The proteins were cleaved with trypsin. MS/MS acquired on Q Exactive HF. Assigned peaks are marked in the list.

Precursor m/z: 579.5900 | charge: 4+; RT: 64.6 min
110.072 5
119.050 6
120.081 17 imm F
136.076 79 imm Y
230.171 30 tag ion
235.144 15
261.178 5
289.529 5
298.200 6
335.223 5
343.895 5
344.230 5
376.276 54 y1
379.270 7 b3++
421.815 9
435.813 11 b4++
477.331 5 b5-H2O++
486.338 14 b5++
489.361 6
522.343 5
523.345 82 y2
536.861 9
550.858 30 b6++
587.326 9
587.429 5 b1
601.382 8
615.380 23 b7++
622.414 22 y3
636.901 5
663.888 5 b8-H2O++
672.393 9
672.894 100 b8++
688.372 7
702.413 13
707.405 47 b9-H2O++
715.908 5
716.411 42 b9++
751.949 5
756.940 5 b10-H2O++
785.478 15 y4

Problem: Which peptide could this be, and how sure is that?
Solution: (+229.16)-K(+229.16)LGLTEEDSVYVFK(+229.16) - 90%

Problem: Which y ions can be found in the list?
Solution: y1, y2, y3 and y4.

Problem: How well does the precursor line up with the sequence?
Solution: m/z (calc) = 579.5921; error = -3.6 ppm.

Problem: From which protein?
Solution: Calsequestrin-1 (Casq1, O09165), residues 120 to 133.

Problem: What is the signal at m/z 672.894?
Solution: The peak at m/z 672.894 is assigned to b8++, which represents the first 8 residues (KLGLTEED), charge 2+.